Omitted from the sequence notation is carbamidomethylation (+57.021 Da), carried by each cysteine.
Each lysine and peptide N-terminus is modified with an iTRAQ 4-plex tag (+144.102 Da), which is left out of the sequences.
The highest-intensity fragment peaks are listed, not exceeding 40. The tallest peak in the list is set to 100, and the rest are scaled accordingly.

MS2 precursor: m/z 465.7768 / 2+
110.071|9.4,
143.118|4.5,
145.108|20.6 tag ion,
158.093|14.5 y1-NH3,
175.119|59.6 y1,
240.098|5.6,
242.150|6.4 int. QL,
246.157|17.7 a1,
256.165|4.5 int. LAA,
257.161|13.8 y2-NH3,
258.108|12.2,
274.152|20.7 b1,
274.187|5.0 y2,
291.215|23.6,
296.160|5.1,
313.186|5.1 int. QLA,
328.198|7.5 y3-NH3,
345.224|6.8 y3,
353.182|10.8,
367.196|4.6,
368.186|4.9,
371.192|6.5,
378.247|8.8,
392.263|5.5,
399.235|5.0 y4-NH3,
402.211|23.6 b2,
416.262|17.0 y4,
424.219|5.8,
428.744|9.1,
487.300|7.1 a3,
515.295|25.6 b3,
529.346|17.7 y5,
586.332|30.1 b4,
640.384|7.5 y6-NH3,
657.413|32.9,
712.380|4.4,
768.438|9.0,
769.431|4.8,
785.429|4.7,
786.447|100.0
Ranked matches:
  EQLAAVR	99%
Formula: C37[13C]3H71N12[15N]O12 | Theoretical neutral mass: 929.5416 Da | Precursor error: -2.8 ppm | Explained intensity: 54% | Bond coverage: 6 of 6 | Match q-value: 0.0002 | Taxon: Mus musculus | Measured neutral mass: 929.539 Da | Residues the ladder does not order: none

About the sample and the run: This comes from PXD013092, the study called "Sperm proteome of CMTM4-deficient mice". The specimen is from Mus musculus. Enzymatic digestion was performed using trypsin. MS used: Q Exactive.